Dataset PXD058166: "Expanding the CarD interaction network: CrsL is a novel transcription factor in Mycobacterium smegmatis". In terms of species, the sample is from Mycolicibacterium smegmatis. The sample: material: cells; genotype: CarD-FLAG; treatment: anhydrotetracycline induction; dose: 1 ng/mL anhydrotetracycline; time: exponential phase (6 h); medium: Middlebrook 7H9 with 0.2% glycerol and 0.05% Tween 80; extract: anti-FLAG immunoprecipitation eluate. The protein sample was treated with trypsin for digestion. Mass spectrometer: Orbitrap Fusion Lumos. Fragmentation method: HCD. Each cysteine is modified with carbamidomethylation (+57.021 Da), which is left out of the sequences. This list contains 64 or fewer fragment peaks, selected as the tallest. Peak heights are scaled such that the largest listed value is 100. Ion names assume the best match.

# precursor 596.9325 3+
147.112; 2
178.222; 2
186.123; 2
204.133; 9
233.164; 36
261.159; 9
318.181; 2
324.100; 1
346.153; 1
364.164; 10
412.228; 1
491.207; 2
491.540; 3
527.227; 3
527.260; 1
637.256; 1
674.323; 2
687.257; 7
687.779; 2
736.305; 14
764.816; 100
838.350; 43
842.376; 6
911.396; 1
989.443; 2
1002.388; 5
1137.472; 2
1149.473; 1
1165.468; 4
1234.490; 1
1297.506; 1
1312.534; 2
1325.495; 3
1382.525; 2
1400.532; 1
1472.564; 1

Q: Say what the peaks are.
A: 764.816 y12(2+) | 838.350 y13(2+) | 233.164 a2 | 736.305 y11(2+) | 364.164 y3 | 261.159 b2 | 204.133 y2 | 687.257 y5 | 527.227 y4 | 491.540 y11(3+) iso1 | 147.112 y1 | 318.181 b3 | 491.207 y11(3+) | 687.779 y10(2+) | 186.123 y2-H2O | 637.256 y9(2+) | 324.100 internal CY | 346.153 y3-H2O | 412.228 internal GPTR

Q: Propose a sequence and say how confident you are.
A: IFGPTRDWECYCGK
ID confidence: 99%